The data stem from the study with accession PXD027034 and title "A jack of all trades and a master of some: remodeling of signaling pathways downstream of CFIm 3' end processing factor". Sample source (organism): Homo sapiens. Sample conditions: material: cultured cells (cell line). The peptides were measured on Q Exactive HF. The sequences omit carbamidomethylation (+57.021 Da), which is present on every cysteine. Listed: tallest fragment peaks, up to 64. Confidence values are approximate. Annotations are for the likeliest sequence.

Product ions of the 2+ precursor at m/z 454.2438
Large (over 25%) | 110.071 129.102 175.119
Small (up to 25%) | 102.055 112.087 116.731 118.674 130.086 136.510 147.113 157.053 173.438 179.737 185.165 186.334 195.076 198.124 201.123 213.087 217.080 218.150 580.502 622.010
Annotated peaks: nothing assigned
Proposed sequence: no reliable match
Observed mass: 906.473 Da